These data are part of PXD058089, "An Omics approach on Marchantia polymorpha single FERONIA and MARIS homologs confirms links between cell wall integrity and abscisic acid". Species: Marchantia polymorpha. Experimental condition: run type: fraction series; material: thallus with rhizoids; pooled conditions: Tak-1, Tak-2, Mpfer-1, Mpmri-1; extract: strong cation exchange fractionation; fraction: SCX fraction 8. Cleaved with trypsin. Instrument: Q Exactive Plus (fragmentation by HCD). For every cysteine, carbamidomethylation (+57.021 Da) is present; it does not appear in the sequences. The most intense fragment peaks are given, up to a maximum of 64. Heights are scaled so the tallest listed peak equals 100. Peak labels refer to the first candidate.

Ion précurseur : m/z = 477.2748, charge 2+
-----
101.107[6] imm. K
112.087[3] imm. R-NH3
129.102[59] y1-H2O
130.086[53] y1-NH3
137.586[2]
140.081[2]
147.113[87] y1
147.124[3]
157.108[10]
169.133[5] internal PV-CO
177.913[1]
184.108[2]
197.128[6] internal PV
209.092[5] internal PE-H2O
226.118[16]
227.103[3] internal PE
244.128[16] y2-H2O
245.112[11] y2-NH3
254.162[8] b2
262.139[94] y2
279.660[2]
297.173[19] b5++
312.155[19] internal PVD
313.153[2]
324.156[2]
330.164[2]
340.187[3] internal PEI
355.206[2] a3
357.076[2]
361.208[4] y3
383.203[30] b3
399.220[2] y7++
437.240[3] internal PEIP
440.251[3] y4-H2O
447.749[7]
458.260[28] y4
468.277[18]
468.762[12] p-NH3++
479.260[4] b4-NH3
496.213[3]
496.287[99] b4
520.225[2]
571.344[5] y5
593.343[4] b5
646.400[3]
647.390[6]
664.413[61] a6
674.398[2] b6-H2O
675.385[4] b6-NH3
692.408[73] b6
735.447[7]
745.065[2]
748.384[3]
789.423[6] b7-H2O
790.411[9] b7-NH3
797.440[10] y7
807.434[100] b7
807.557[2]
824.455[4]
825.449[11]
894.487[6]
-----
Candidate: RPEIPVDK (secure)
Mods: none
Error: +0.9 ppm
Matched intensity: 88%